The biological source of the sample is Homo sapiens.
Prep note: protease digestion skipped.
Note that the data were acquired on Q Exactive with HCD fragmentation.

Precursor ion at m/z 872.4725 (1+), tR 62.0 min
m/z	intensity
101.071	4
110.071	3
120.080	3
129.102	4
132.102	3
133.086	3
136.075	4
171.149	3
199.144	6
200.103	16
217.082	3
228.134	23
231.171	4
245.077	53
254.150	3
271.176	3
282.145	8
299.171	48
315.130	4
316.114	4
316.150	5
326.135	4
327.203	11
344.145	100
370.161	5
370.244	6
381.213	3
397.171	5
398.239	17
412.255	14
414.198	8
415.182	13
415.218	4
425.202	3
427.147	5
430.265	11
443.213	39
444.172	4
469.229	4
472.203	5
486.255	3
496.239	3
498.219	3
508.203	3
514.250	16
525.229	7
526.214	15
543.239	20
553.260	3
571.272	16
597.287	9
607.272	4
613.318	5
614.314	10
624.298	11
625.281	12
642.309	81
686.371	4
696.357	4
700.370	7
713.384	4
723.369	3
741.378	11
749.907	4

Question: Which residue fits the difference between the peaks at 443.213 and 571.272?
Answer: Gap 128.059: glutamine (Q), residue mass 128.059.

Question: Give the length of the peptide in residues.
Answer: Residue count: 8.

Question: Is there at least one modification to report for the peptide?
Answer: No, none.

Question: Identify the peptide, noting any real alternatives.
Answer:
1. DEVVQAVL: confident

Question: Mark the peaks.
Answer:
| m/z | ion |
|---|---|
| 344.145 | b3 |
| 642.309 | b6 |
| 245.077 | b2 |
| 299.171 | VQA internal |
| 443.213 | b4 |
| 228.134 | VQ internal |
| 398.239 | VVQA internal |
| 571.272 | b5 |
| 200.103 | QA internal |
| 412.255 | y4-H2O |
| 625.281 | b6-NH3 |
| 624.298 | b6-H2O |
| 741.378 | b7 |
| 327.203 | VVQ internal |
| 430.265 | y4 |
| 614.314 | a6 |
| 199.144 | VV internal |
| 316.150 | a3 |
| 415.218 | a4 |
| 713.384 | a7 |
| 101.071 | Q immonium |
| 231.171 | y2 |
| 171.149 | VV-CO internal |
| 553.260 | b5-H2O |
| 723.369 | b7-H2O |
| 132.102 | y1 |
| 217.082 | a2 |
| 425.202 | b4-H2O |

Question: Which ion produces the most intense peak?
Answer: Peak m/z 344.145 -> b3: the first 3 residues (DEV), charge 1+.

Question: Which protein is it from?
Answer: Torsin-2A (TOR2A, Q5JU69), residues 285 to 292.

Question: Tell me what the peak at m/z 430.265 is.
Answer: The ion observed at m/z 430.265 is y4. It represents the last 4 residues (QAVL), charge 1+.

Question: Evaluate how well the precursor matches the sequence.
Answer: m/z calculated: 872.4724. Resulting error: +0.1 ppm.